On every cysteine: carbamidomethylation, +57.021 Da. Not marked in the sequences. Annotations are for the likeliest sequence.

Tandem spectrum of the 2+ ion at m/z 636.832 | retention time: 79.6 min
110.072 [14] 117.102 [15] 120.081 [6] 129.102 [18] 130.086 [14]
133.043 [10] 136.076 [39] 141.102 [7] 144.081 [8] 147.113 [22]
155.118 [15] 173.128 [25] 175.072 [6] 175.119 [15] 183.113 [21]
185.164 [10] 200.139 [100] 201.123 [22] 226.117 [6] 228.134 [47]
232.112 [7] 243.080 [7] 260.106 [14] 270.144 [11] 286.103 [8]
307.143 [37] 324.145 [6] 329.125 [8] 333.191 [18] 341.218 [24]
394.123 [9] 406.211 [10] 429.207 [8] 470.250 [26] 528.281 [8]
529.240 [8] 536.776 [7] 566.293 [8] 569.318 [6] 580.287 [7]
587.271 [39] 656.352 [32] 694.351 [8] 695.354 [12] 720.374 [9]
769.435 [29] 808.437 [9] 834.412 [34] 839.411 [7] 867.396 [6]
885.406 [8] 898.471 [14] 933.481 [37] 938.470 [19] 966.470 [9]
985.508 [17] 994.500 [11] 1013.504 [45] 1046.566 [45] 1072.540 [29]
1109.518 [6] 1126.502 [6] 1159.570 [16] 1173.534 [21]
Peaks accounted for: {"y(1) +K": 147.11, "y(2) +W": 333.19, "y(3) +H": 470.25, "y(4) +V": 569.32, "y(5) +S": 656.35, "y(6) +I": 769.44, "y(7) +E": 898.47, "y(8) +S": 985.51, "y(9) +S": 1072.54, "y(9)^2": 536.78, "y(10) +S": 1159.57, "y(10)^2": 580.29, "b(2) +LS": 201.12, "y(1)-H2O": 129.10, "y(1)-NH3": 130.09, "b(2)-H2O": 183.11, "b(3)-H2O": 270.14, "a(2)": 173.13, "Imm-H": 110.07}
Likeliest peptide: LSSSEISVHWK
Chance of being right: 99%
Other possibilities: none close
Modifications: none | Calculated monoisotopic mass: 1271.6510 Da | Intensity explained: 31% | Bonds covered: 10 of 10 | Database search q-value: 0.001 | Organism: Mus musculus | Residues whose order the peaks leave open: none

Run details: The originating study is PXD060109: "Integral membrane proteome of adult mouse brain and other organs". organism=Mus musculus. Experimental condition: genotype: wild type; material: forebrain; extract: integral membrane fraction (carbonate-extracted); time: adult. Proteolytic enzyme: trypsin.